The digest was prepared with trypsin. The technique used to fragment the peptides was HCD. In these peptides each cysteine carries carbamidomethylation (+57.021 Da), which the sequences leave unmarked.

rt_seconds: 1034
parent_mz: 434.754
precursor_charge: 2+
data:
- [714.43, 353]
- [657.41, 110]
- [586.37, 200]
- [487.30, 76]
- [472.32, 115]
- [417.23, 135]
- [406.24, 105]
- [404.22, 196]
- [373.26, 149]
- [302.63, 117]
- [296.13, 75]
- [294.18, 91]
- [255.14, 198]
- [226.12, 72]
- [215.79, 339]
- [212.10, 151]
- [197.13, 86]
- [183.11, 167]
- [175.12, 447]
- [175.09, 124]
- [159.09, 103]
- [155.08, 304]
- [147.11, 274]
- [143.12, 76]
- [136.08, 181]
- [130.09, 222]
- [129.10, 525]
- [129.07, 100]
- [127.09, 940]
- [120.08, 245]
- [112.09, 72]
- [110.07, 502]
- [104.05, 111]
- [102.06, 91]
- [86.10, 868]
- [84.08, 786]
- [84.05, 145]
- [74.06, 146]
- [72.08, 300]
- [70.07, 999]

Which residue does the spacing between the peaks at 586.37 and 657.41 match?
The peaks are 71.04 apart, matching alanine (A) with residue mass 71.04.

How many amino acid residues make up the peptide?
It has 9 residues.

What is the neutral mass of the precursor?
By the relation M = (m/z − 1.00728) × 2, M is 867.493 Da.

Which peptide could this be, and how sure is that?
GPGANVVVR
Est. probability: 0.99

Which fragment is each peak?
175.12 y1, 373.26 y3, 472.32 y4, 586.37 y5, 657.41 y6, 714.43 y7, 406.24 y8 2+, 155.08 b2, 212.10 b3, 127.09 a2, 129.07 internal-GA, 226.12 internal-PGA, 70.07 imm. P, 72.08 imm. V, 112.09 imm. R-NH3

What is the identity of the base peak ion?
Peak at m/z 70.07, assigned imm. P: the immonium ion of proline.

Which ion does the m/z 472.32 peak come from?
At m/z 472.32 the ion is y4, which denotes the last 4 residues (VVVR), charge 1+.